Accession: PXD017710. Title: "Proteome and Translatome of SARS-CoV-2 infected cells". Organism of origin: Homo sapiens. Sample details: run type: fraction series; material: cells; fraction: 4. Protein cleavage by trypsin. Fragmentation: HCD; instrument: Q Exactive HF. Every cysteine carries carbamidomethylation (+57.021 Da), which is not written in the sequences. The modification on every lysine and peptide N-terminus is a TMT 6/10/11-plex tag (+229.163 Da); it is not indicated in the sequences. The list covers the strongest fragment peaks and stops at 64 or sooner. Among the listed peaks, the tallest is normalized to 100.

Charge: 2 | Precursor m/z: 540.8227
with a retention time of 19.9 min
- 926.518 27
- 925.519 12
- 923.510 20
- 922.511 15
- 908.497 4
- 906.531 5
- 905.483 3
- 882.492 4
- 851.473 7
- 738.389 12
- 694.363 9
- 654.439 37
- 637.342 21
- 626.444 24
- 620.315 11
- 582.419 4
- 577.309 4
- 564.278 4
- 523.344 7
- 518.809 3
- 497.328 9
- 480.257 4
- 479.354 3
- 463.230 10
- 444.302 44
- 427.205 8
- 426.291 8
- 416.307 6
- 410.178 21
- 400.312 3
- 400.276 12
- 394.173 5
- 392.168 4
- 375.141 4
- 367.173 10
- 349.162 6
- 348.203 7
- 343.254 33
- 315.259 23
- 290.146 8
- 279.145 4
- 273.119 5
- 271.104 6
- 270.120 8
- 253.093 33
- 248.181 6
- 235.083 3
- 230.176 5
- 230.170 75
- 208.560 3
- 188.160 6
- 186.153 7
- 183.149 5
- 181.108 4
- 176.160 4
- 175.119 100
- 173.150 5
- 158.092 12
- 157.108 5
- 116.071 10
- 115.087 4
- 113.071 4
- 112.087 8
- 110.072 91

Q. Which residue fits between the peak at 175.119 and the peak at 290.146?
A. The gap comes to 115.027. The residue that fits is aspartate (D), residue mass 115.027.

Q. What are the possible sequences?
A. LTPIHDR, probability 98%

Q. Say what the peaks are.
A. 175.119 is y1, 290.146 is y2, 427.205 is y3, 637.342 is y5, 738.389 is y6, 343.254 is b1, 444.302 is b2, 654.439 is b4, 906.531 is b6, 157.108 is y1-H2O, 158.092 is y1-NH3, 273.119 is y2-NH3, 410.178 is y3-NH3, 620.315 is y5-NH3, 426.291 is b2-H2O, 523.344 is b3-H2O, 315.259 is a1, 416.307 is a2, 626.444 is a4, 253.093 is internal HD, 348.203 is internal PIH, 463.230 is internal PIHD, 110.072 is imm H, 112.087 is imm R-NH3, 230.170 is whole tag